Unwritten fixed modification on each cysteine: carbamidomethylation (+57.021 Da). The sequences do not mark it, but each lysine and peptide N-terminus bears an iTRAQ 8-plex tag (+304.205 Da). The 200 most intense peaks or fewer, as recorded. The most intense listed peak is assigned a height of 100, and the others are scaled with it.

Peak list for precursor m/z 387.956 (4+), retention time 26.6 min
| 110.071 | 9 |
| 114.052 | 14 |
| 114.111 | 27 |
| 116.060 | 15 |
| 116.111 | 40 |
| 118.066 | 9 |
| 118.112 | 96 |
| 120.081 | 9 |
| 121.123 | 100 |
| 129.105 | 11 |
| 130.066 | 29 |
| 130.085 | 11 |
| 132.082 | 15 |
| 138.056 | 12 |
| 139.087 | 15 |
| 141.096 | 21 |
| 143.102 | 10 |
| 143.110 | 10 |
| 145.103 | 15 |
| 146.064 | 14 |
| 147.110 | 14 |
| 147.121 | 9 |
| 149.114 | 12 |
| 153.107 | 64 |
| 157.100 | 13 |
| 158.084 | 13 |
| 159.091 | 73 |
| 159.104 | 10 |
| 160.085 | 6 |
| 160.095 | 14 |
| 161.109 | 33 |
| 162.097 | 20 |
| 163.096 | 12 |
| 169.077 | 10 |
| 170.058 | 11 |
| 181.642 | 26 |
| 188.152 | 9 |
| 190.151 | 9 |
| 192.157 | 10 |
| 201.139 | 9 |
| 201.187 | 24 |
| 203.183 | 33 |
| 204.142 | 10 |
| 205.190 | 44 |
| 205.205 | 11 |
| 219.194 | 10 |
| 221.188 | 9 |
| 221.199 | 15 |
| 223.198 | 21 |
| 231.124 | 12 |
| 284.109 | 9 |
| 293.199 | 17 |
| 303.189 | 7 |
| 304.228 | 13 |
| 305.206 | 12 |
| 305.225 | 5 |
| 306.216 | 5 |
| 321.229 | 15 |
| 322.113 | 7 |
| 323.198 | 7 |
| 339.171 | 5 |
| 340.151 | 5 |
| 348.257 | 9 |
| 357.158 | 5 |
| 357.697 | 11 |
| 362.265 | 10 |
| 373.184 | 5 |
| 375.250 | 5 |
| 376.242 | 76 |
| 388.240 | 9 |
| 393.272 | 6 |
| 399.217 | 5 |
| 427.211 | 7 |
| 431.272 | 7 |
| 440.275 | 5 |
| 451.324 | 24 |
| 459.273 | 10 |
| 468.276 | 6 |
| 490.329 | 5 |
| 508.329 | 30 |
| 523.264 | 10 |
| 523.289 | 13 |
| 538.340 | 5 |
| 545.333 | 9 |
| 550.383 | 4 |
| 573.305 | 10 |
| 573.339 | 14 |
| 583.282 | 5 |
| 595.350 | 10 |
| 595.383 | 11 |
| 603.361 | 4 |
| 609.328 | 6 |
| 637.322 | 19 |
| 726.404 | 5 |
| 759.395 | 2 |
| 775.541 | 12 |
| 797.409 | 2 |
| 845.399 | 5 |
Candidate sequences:
  AM(+15.99)NWMSGK | 0.90
Formula: C53[13C]14H109N17[15N]2O18S2 | Bond coverage: 5 of 7 | Source protein: ATP-dependent 6-phosphofructokinase (PFKM, A0ABI8AH60) | Location: 762-769 | Organism: Felis catus
Marked peaks:
114.111,reporter ion
116.111,reporter ion
118.112,reporter ion
159.091,immonium W
160.095,immonium W isotope
348.257,a1
451.324,y1
523.289,b2
595.383,y3
609.328,a3
637.322,b3
726.404,y4

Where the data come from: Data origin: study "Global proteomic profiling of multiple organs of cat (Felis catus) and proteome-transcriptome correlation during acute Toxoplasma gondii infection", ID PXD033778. The sample was taken from Felis catus. Recorded for this sample: time: 7 days post-infection. Enzyme: trypsin. MS/MS acquired on TripleTOF 5600.